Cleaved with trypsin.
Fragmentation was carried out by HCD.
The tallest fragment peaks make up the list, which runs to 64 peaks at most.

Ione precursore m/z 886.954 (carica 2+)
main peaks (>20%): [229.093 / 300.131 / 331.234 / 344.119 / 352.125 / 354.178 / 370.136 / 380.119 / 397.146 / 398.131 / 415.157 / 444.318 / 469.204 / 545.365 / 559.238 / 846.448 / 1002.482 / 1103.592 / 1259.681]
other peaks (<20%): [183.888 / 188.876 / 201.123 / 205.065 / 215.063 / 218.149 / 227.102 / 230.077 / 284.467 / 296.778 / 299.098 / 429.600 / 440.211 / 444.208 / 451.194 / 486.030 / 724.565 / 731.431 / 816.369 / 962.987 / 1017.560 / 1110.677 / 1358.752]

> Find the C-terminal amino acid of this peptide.
That is lysine (K).

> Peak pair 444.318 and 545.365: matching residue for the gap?
The gap is 101.047, which matches threonine (T), residue mass 101.048.

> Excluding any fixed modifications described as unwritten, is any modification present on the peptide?
No, there is none to report.

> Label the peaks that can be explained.
y2-NH3 = 201.123 | y2 = 218.149 | GGN internal = 229.093 | b3 = 230.077 | GGNA internal = 300.131 | y3 = 331.234 | b4 = 344.119 | b5-H2O = 397.146 | b5-NH3 = 398.131 | b5 = 415.157 | y4 = 444.318 | y5 = 545.365 | y7 = 731.431 | y8 = 846.448 | y11 = 1103.592 | y13 = 1259.681 | y14 = 1358.752

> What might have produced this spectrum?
{"DGGNAVGVSGLDADTILAK": "99%"}